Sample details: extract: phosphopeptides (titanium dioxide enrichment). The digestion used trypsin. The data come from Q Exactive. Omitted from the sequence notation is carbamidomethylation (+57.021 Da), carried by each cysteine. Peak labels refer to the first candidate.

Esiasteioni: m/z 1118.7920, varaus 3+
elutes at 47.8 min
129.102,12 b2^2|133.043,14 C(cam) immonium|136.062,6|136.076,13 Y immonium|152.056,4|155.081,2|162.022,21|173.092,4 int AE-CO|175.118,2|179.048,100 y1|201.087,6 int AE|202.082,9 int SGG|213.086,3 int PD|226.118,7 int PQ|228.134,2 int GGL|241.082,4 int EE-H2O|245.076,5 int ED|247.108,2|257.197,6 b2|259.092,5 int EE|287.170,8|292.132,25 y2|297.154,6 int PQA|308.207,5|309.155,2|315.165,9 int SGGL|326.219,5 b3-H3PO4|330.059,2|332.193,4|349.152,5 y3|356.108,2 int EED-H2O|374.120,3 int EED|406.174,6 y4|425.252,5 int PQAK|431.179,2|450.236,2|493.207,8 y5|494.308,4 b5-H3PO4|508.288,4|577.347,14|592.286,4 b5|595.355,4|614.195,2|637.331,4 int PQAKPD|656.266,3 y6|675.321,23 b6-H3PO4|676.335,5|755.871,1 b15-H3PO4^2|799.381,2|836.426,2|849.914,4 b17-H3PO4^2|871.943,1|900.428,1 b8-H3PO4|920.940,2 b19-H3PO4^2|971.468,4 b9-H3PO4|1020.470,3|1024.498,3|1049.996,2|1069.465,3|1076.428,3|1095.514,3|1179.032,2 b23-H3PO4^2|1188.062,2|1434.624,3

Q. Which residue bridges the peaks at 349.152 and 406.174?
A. The difference is 57.022, which corresponds to glycine (G), residue mass 57.021.

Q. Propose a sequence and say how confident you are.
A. KKS[Phospho]PAT[Phospho]PQAKPDGAAGMAAEEEEDEYSGGLC
Chance of being right: 99%
Alternatives: none

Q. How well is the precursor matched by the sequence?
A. Referenced to the computed m/z of 1118.7908, the error is +1.1 ppm.

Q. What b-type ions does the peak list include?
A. b2 and b5.

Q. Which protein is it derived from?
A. Gamma-soluble NSF attachment protein (Napg, Q9CWZ7), residues 282 to 312.